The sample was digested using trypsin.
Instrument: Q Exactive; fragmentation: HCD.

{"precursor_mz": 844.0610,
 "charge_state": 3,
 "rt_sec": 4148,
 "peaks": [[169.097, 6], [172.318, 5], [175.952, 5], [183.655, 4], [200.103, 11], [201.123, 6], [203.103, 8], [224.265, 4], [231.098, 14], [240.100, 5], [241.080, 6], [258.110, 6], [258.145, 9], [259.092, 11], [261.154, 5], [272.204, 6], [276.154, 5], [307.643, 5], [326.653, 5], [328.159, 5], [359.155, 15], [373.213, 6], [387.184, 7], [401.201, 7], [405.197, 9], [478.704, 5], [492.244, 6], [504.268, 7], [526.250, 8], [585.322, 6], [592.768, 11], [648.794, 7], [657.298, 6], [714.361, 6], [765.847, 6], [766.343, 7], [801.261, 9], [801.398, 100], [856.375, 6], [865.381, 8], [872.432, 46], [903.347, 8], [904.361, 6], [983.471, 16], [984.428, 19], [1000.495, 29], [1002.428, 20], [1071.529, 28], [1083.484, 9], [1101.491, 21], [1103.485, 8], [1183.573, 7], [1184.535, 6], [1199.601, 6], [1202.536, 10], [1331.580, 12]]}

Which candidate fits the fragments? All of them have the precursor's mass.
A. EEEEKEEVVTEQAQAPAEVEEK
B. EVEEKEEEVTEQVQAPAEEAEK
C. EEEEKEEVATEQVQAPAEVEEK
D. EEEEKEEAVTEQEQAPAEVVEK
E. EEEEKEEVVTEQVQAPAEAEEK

Choice A (EEEEKEEVVTEQAQAPAEVEEK).

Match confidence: near certain, 99%
Ion assignments:
ion	m/z
internal AP	169.097
internal QA	200.103
internal VT	201.123
y3^2	203.103
a2	231.098
b2-H2O	241.080
internal EQ	258.110
y2-H2O	258.145
b2	259.092
y2	276.154
internal QAQ	328.159
internal TEQ	359.155
y3-H2O	387.184
y7^2	401.201
y3	405.197
y9-NH3^2	492.244
y4	504.268
internal PAEVE	526.250
b10-H2O^2	592.768
b11-H2O^2	657.298
b13^2	765.847
b13^2+i	766.343
y7	801.398
b15-H2O^2	856.375
b15^2	865.381
y8	872.432
b7	903.347
y9-NH3	983.471
b8-H2O	984.428
y9	1000.495
b8	1002.428
y10	1071.529
b9-H2O	1083.484
b9	1101.491
b10-H2O	1184.535
y11	1199.601
b10	1202.536
b11	1331.580